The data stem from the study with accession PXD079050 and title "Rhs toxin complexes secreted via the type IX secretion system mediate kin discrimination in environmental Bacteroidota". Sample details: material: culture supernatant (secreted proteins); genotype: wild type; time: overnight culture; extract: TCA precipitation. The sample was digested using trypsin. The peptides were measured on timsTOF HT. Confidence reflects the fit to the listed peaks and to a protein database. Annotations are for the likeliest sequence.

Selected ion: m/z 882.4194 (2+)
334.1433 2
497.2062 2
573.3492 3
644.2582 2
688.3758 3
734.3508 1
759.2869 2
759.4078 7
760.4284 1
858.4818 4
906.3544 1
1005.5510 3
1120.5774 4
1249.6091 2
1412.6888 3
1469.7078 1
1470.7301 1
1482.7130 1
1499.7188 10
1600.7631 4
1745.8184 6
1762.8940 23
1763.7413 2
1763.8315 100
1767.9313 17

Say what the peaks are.
y5 573.35; y6 +D 688.38; y7 +A 759.41; y8 +V 858.48; y9 +F 1005.55; y10 +D 1120.58; y12 +YE 1412.69; y13 +S 1499.72; y14 +T 1600.76; b5 644.26; b6 +D 759.29; b7 +F 906.35; b3-H2O 334.14; b4-H2O 497.21; precursor 1763.83

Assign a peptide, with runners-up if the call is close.
* YTSYEDFVADNKGVR	0.99